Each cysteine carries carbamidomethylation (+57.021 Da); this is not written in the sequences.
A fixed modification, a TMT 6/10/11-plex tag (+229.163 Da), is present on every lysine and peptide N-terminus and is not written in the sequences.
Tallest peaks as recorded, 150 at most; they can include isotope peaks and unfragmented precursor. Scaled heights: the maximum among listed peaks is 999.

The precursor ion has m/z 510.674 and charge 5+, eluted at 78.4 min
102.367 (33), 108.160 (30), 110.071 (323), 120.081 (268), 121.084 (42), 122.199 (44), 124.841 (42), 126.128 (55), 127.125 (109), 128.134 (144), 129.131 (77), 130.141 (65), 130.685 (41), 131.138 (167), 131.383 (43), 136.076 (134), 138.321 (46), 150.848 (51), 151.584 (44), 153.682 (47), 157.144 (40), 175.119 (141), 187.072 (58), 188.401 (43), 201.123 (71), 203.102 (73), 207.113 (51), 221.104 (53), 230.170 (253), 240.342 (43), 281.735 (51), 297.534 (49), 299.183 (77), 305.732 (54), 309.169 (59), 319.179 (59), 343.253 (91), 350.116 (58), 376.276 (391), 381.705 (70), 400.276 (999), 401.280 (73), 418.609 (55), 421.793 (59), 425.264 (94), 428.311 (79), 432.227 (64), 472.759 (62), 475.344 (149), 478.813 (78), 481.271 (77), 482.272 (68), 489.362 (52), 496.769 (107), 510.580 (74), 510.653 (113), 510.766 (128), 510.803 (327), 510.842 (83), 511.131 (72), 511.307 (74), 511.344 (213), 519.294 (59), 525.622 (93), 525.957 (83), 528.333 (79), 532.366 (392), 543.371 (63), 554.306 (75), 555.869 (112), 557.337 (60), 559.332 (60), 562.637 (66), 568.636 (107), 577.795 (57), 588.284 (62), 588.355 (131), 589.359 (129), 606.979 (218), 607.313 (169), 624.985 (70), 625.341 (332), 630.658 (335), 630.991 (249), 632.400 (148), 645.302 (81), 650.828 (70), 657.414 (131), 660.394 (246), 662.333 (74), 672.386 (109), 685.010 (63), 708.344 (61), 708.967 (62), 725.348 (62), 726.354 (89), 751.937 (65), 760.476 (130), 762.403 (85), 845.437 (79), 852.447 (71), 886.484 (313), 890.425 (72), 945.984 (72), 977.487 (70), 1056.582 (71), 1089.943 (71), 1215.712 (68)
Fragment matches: 110.071 imm H, 126.128 tag reporter, 127.125 tag reporter, 128.134 tag reporter, 129.131 tag reporter, 130.141 tag reporter, 131.138 tag reporter, 136.076 imm Y, 175.119 y1, 230.170 intact tag, 343.253 b1, 381.705 y6²⁺, 400.276 b2, 401.280 b2 iso1, 425.264 y3, 432.227 y7²⁺, 525.622 y13³⁺, 525.957 y13³⁺ iso1, 554.306 y4, 568.636 y14³⁺, 606.979 y15³⁺, 607.313 y15³⁺ iso1, 625.341 y5, 630.658 y16³⁺, 630.991 y16³⁺ iso1, 632.400 a4, 660.394 b4, 685.010 y17³⁺, 762.403 y6, 845.437 y7-H2O, 852.447 y14²⁺, 977.487 y8
Match: LGPYADELRTQVNTHAEHLR - firm
Modifications: only the fixed ones
Elemental formula: C108[13C]4H178N33[15N]O34
Theoretical neutral mass: 2548.3349 Da
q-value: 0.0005
Protein match: Apolipoprotein A-IV (APOA4, M3W955)
Protein positions: 135-154
Protein's organism: Felis catus
Neutral mass: 2548.334 Da
Order not shown by the fragments: L8-V12, H18-L19

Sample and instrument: Species: Felis catus. Recorded for this sample: material: kidney medulla. The digestion used trypsin. Note that the instrument was Orbitrap Fusion Lumos.